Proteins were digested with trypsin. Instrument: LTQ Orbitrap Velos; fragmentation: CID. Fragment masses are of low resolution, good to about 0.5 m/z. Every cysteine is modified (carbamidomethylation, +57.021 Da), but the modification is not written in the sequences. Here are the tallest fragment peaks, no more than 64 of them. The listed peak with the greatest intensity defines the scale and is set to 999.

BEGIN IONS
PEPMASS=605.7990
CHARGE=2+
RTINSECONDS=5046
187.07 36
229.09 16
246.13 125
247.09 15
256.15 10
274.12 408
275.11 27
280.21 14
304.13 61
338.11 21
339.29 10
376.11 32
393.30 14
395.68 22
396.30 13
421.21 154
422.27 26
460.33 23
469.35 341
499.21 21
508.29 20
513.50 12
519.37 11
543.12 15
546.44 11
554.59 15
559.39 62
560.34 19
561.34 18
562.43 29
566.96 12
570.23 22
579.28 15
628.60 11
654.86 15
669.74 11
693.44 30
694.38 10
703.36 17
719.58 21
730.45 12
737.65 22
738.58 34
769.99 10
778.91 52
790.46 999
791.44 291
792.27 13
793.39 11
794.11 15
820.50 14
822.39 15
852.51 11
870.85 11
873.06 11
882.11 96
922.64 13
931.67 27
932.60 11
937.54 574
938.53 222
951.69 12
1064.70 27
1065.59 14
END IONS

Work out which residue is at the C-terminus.
Lysine, K.

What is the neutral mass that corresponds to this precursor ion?
From (m/z − 1.00728) × 2 we get 1209.583 Da.

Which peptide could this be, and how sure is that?
SWFPNADFVK
Match probability: 99%
Lower-ranked matches: nothing close

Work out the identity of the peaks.
a(2) or y(2) = 246.13 | b(2) = 274.12 | y(7)(2+) = 395.68 | b(3) = 421.21 | b(3)+i = 422.27 | y(8)-H2O(2+) = 460.33 | y(8)(2+) = 469.35 | y(6) = 693.44 | y(6)+i = 694.38 | y(7) = 790.46 | y(7)+i = 791.44 | y(8) = 937.54 | y(8)+i = 938.53 | b(9) = 1064.70 | b(9)+i = 1065.59

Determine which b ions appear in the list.
b2, b3 and b9.

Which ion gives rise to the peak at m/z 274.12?
At m/z 274.12 the ion is b(2), which denotes the first 2 residues (SW), charge 1+.

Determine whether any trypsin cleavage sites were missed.
Zero.

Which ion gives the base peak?
You are looking at y(7) at m/z 790.46, which corresponds to the last 7 residues (PNADFVK), charge 1+.